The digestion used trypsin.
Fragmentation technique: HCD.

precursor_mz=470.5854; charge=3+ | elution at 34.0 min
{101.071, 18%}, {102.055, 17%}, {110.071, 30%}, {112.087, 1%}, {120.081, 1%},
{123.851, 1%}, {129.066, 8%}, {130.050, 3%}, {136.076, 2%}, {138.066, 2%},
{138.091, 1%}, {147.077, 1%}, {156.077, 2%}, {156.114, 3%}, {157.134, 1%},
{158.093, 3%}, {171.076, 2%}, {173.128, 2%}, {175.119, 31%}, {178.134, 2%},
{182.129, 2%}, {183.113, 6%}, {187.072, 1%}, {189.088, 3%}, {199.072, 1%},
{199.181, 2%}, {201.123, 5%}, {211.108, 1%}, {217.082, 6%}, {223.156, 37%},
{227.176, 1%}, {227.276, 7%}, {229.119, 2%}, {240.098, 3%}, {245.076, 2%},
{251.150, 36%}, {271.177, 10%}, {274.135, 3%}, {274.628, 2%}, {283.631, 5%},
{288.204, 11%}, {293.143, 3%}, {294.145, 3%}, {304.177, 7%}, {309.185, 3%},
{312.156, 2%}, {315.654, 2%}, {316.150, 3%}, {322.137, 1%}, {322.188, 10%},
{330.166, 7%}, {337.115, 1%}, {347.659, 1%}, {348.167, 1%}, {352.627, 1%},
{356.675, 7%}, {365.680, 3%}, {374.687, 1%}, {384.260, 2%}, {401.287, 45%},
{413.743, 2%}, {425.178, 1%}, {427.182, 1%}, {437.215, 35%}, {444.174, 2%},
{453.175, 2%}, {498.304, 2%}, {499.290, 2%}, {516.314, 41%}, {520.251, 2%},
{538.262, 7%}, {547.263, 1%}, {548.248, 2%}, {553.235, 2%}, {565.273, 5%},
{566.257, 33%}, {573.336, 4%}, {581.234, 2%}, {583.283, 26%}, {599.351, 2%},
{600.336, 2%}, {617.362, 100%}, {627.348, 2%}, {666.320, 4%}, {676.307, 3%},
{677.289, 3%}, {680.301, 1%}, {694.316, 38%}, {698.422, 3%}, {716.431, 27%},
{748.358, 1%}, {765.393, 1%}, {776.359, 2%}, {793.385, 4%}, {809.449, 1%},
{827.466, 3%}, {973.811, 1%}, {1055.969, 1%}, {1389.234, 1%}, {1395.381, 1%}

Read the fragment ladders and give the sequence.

Precursor at m/z 470.5854 and 3+, hence neutral mass 1408.734 Da.

Series: y; read from: C-terminus; start: water plus a proton (19.018):
y1 175.119: +156.101 = R
y2 288.204: +113.085 = L/I
y3 401.287: +113.083 = L/I
y4 516.314: +115.027 = D
y5 617.362: +101.048 = T
y6 716.431: +99.069 = V
MH+ - last y ion: 693.31 = a gap, not read here

b series | from N-terminus | start H+ (1.007):
b2 251.150: +250.143 = possibly H + L/I
b3 322.188: +71.038 = A
b4 437.215: +115.027 = D
b5 566.257: +129.042 = E
b6 694.316: +128.059 = Q
b7 793.385: +99.069 = V

Putting the steps together: (250.143 Da)ADEQVTDLLR. This is not a full sequence. L is written for L/I.

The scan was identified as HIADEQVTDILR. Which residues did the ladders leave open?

HI weighs 250.143, for the gap of 250.143.
Whole peptide: calculated 1408.731 Da, measured 1408.734.

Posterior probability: 99%
Ion assignments:
m/z 175.119: y_1
m/z 288.204: y_2
m/z 401.287: y_3
m/z 516.314: y_4
m/z 617.362: y_5
m/z 309.185: y_5²⁺
m/z 716.431: y_6
m/z 251.150: b_2
m/z 322.188: b_3
m/z 437.215: b_4
m/z 566.257: b_5
m/z 283.631: b_5²⁺
m/z 694.316: b_6
m/z 347.659: b_6²⁺
m/z 793.385: b_7
m/z 158.093: y_1-NH3
m/z 271.177: y_2-NH3
m/z 384.260: y_3-NH3
m/z 498.304: y_4-H2O
m/z 499.290: y_4-NH3
m/z 599.351: y_5-H2O
m/z 600.336: y_5-NH3
m/z 698.422: y_6-H2O
m/z 827.466: y_7-NH3
m/z 413.743: y_7-H2O²⁺
m/z 304.177: b_3-H2O
m/z 548.248: b_5-H2O
m/z 274.628: b_5-H2O²⁺
m/z 676.307: b_6-H2O
m/z 677.289: b_6-NH3
m/z 776.359: b_7-NH3
m/z 223.156: a_2
m/z 538.262: a_5
m/z 666.320: a_6
m/z 765.393: a_7
m/z 173.128: VT-CO internal
m/z 183.113: VT-H2O internal
m/z 187.072: AD internal
m/z 189.088: TD-CO internal
m/z 199.072: TD-H2O internal
m/z 199.181: IL-CO internal
m/z 201.123: VT internal
m/z 217.082: TD internal
m/z 227.176: IL internal
m/z 229.119: DI internal
m/z 245.076: DE internal
m/z 312.156: TDI-H2O internal
m/z 316.150: VTD internal
m/z 330.166: TDI internal
m/z 444.174: ADEQ internal
m/z 101.071: immonium Q
m/z 102.055: immonium E
m/z 110.071: immonium H
m/z 112.087: immonium R-NH3